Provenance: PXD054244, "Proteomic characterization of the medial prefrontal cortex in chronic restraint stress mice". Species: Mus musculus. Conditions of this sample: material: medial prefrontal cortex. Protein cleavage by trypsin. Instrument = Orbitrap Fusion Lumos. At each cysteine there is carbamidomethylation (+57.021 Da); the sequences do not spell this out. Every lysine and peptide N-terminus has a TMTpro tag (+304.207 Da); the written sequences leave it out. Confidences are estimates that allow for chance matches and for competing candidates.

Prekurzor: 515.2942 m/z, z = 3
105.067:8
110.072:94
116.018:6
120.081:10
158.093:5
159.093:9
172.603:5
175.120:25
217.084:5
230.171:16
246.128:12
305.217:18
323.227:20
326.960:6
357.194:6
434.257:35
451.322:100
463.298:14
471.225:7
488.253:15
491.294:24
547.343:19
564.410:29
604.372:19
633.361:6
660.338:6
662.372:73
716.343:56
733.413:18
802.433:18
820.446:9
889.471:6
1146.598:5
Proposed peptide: ELDASCIK
Match probability: 50%
Lower-ranked matches: EIDASCIK (50%)
Mass alone cannot separate the I and L versions.
Measured neutral mass: 1542.861 Da
Matched peaks, assuming the first:
- 451.322: y1
- 564.410: y2
- 434.257: b1
- 547.343: b2
- 662.372: b3
- 733.413: b4
- 820.446: b5
- 802.433: b5-H2O
- 305.217: whole tag